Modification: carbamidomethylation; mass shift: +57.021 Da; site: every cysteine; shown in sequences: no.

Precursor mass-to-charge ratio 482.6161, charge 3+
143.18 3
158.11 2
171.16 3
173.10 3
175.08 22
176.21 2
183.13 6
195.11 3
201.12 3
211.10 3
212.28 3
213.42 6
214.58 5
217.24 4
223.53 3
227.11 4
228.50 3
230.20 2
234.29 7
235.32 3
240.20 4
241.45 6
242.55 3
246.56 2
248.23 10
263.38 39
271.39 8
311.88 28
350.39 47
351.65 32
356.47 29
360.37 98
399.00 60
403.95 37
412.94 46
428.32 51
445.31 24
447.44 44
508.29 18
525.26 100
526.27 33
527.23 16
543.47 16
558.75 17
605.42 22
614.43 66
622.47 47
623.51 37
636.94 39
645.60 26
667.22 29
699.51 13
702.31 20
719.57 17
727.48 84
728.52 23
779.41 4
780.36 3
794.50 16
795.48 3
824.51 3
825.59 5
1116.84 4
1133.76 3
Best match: LSEGR[+14.0157]GLPPPPRR
Chance of being right: 85%
Modified residues: methylation on R5
Molecular formula: C63H108N22O17
Monoisotopic mass: 1444.8263 Da
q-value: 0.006
Observed mass: 1444.826 Da
Peak identities: [(158.11, "y(1)-NH3"), (173.10, "a(2)"), (175.08, "y(1)"), (183.13, "b(2)-H2O"), (201.12, "b(2)"), (263.38, "y(4)²⁺"), (311.88, "y(5)²⁺"), (360.37, "y(6)²⁺"), (403.95, "b(8)-H2O²⁺"), (412.94, "b(8)²⁺"), (428.32, "y(3)"), (445.31, "y(8)²⁺ or y(12)³⁺"), (508.29, "y(4)-NH3"), (525.26, "y(4)"), (526.27, "y(4) iso1"), (558.75, "y(10)²⁺ or b(11)²⁺"), (605.42, "y(5)-NH3"), (614.43, "b(6)"), (622.47, "y(5)"), (667.22, "y(12)²⁺"), (699.51, "a(7)"), (719.57, "y(6)"), (727.48, "b(7)"), (728.52, "b(7) iso1"), (824.51, "b(8)"), (1116.84, "y(10)")]

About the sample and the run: The sample originates from Mus musculus. The sample: material: testis; treatment: anti-ASB1 immunoprecipitation; extract: immunoprecipitate, in-gel tryptic digest. Peptides were produced with trypsin as the protease. Acquisition instrument: LTQ Orbitrap Velos. The fragment scans are low resolution (about ±0.5 m/z).